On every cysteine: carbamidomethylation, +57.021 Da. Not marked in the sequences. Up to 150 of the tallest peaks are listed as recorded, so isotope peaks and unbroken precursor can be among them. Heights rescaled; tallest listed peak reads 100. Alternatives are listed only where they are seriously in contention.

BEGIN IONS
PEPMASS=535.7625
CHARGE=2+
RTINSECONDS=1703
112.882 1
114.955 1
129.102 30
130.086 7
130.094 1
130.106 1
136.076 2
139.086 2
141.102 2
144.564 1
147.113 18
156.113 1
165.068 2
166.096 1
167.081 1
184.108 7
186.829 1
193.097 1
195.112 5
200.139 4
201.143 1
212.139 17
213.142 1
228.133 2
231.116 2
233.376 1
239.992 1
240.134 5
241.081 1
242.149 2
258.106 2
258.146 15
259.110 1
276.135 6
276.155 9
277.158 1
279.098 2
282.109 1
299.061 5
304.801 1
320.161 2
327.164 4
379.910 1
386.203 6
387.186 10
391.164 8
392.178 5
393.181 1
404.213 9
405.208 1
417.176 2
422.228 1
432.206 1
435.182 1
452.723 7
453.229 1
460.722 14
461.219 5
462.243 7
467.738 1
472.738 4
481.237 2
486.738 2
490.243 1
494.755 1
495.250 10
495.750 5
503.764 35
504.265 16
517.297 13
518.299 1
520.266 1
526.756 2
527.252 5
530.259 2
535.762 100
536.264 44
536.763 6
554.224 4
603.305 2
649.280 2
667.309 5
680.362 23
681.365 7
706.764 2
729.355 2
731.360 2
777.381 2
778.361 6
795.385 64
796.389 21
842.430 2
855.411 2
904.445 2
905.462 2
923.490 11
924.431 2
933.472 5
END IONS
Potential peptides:
  M[Oxidation]KDYLQEK (0.99)
PTMs: oxidation on M1 | Molecular formula: C46H75N11O16S | Error: -0.9 ppm | Organism: Homo sapiens | Residues the ladder does not order: none
Fragment annotation: 147.113 is y1 | 276.155 is y2 | 404.213 is y3 | 517.297 is y4 | 680.362 is y5 | 923.490 is y7 | 462.243 is y7++ | 276.135 is b2 | 391.164 is b3 | 554.224 is b4 | 667.309 is b5 | 129.102 is y1-H2O | 130.086 is y1-NH3 | 258.146 is y2-H2O | 386.203 is y3-H2O | 387.186 is y3-NH3 | 777.381 is y6-H2O | 778.361 is y6-NH3 | 905.462 is y7-H2O | 212.139 is b2-CH4SO | 327.164 is b3-CH4SO | 503.764 is precursor-CH4SO++ | 526.756 is precursor-H2O++ | 527.252 is precursor-NH3++ | 535.762 is precursor++ | 242.149 is internal LQ | 258.106 is internal QE | 279.098 is internal DY | 392.178 is internal DYL | 136.076 is imm. Y | 130.106 is y1-H2O isotope | 213.142 is b2-CH4SO isotope | 277.158 is y2 isotope | 393.181 is internal DYL isotope | 504.265 is precursor-CH4SO++ isotope | 518.299 is y4 isotope | 536.264 is precursor++ isotope | 536.763 is precursor++ 2nd isotope | 681.365 is y5 isotope

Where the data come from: The sample comes from Homo sapiens. Peptides were generated by digestion with trypsin. Ion dissociation was performed by HCD.